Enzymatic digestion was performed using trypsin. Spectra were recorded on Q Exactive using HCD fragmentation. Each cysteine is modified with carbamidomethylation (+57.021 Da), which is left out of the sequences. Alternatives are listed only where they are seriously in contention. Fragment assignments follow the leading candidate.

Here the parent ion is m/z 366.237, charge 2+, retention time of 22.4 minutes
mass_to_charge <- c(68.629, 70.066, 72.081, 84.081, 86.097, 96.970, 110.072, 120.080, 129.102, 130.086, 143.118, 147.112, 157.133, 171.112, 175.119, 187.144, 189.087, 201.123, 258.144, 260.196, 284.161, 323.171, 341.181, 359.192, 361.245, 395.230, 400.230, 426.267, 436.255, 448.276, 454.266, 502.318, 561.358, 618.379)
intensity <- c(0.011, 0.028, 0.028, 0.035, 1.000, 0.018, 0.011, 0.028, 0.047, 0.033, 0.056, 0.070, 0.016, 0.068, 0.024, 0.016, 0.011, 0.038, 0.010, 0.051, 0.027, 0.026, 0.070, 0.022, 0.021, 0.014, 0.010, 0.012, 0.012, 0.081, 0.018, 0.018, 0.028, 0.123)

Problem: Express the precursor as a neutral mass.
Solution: By the relation M = (m/z − 1.00728) × 2, M is 730.459 Da.

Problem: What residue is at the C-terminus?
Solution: K (lysine).

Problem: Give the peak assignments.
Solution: 84.081 [K-NH3 immonium] | 86.097 [L/I immonium] | 129.102 [y_1-H2O] | 130.086 [y_1-NH3] | 143.118 [a_2] | 147.112 [y_1] | 171.112 [b_2] | 189.087 [ST internal] | 201.123 [IS internal] | 258.144 [GIS internal] | 260.196 [y_2] | 359.192 [GIST internal] | 361.245 [y_3] | 448.276 [y_4] | 454.266 [b_5-H2O] | 561.358 [y_5] | 618.379 [y_6]

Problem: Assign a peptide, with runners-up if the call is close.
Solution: LGISTIK, almost certain